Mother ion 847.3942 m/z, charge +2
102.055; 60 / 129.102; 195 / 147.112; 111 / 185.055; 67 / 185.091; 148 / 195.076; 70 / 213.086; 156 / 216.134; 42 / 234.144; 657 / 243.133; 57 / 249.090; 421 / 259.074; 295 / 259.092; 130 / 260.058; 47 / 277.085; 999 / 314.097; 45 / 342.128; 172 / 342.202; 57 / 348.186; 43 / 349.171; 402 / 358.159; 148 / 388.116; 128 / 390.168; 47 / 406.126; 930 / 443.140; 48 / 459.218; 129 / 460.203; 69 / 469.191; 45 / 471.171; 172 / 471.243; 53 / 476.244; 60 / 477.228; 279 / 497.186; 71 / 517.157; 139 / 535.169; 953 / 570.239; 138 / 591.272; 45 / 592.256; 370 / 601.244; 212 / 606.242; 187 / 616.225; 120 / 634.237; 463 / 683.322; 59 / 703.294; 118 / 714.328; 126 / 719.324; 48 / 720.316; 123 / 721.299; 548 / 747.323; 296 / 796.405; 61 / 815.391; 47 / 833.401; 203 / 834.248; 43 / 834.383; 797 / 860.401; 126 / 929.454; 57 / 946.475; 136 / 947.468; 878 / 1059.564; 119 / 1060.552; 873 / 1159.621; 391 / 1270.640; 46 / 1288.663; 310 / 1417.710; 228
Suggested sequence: M[+15.9949]EEEVLLLEDQN[+0.9840]SK, very likely, 95%
PTMs: oxidation on M1 and deamidation on N12 | Monoisotopic mass: 1692.7764 Da | Order not shown by the fragments: M1-E2
Peak labels:
102.055,imm E
129.102,y1-H2O
147.112,y1
213.086,b2-CH4SO
216.134,y2-H2O
234.144,y2
243.133,LE internal
249.090,a2
259.074,b2-H2O
259.092,EE internal
277.085,b2
342.128,b3-CH4SO
342.202,EVL internal
349.171,y3
358.159,EEV internal
388.116,b3-H2O
406.126,b3
459.218,y4-H2O
460.203,y4-NH3
471.171,b4-CH4SO
471.243,EEVL internal
477.228,y4
517.157,b4-H2O
535.169,b4
570.239,b5-CH4SO
592.256,y5
606.242,a5
616.225,b5-H2O
634.237,b5
683.322,b6-CH4SO
703.294,y6-H2O
719.324,a6
721.299,y6
747.323,b6
796.405,b7-CH4SO
815.391,precursor-CH4SO(2+)
834.383,y7
860.401,b7
929.454,y8-H2O
947.468,y8
1060.552,y9
1159.621,y10
1270.640,y11-H2O
1288.663,y11
1417.710,y12

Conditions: The sample was taken from Mus musculus. Recorded for this sample: material: brain lysate; extract: RNA pulldown eluate (biotin elution). Enzymatic digestion was performed using trypsin. Source instrument: Q Exactive HF.